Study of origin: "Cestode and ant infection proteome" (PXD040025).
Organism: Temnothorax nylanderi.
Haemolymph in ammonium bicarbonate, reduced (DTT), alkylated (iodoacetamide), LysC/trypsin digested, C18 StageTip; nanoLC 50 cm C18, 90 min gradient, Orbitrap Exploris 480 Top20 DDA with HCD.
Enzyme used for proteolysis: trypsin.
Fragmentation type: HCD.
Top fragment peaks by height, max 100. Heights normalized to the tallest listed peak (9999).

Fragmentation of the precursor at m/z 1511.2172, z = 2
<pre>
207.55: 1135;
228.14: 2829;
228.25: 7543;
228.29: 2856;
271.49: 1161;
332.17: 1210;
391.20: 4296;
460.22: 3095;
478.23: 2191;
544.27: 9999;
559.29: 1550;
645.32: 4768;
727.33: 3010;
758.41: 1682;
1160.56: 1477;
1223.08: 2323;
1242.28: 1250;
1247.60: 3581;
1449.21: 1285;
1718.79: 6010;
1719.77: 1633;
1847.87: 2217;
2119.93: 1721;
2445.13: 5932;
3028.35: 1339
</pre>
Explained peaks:
mz,ion
544.27,y5
645.32,y6 +T
758.41,y7 +L
1160.56,y10 +C[Carbamidomethyl]EL
1247.60,y11 +S
1847.87,y16
2445.13,y22
1223.08,y22^2
228.14,b2 +NL
391.20,b3 +Y
478.23,b4 +S
460.22,b4-18
559.29,b5-18
ID: NLYSVPLDGSQEPTC[Carbamidomethyl]ISC[Carbamidomethyl]ELLTPEGNK (90%)
Modified residues: carbamidomethylation on C15 and carbamidomethylation on C18
Formula: C128H205N33O47S2
Calculated monoisotopic mass: 3020.4107 Da
Bond coverage: 10 of 26
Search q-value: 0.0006
Observed mass: 3020.420 Da
Residues whose order the peaks leave open: N1-L2, P6-Q11, E12-I16, C18-L20, P23-K27